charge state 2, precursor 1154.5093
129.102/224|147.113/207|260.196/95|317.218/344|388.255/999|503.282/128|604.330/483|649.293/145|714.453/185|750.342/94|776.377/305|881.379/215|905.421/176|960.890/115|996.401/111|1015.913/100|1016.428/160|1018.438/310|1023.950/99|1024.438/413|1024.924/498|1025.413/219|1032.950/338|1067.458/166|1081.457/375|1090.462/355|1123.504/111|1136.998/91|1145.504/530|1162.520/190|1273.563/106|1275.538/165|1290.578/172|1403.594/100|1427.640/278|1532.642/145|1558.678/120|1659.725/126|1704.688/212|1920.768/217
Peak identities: none made
Top hit: no peptide assigned
Measured neutral mass: 2307.004 Da

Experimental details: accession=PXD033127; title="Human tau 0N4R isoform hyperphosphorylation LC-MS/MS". In terms of species, the sample is from Homo sapiens. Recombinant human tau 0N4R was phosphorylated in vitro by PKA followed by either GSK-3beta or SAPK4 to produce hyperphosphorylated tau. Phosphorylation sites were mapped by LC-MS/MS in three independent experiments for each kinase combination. Sample details: material: recombinant tau 0N4R protein; genotype: wild type tau; treatment: PKA then GSK-3beta phosphorylation. Peptides were generated by digestion with trypsin. What were the spectra measured on? Q Exactive.